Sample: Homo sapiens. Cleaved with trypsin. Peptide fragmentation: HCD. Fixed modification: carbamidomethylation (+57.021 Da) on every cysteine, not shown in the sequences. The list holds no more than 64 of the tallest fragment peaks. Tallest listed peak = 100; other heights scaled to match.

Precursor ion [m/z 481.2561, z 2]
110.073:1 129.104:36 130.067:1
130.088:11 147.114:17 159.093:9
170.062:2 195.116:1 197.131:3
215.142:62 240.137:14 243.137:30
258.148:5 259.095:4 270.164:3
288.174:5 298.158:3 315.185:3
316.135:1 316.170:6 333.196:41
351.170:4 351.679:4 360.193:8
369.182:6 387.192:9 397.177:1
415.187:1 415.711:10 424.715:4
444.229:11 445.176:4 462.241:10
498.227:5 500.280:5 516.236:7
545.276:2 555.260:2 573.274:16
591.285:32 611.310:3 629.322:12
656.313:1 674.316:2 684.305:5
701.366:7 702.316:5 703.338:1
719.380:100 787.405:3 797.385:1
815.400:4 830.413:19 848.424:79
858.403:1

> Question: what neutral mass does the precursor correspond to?
Multiplying (m/z − 1.00728) by 2 gives a neutral mass of 960.498 Da.

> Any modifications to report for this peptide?
No.

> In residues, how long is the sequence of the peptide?
Residue count: 7.

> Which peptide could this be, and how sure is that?
1. IEKEEWK [confident]

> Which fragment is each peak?
129.104,y1-H2O+
130.088,y1-NH3+
147.114,y1+
159.093,imm W
215.142,a2+
240.137,int. EK-H2O
243.137,b2+
258.148,int. EK
259.095,int. EE
315.185,y2-H2O+
316.135,int. EW
316.170,y2-NH3+
333.196,y2+
351.679,y5-NH3++
360.193,y5++
369.182,int. EKE-H2O
387.192,int. EKE
415.711,y6-H2O++
424.715,y6++
444.229,y3-H2O+
445.176,int. EEW
462.241,y3+
500.280,b4+
516.236,int. EKEE
573.274,y4-H2O+
591.285,y4+
611.310,b5-H2O+
629.322,b5+
701.366,y5-H2O+
719.380,y5+
787.405,a6+
797.385,b6-H2O+
815.400,b6+
830.413,y6-H2O+
848.424,y6+

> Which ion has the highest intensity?
m/z 719.380 is y5+: the last 5 residues (KEEWK), charge 1+.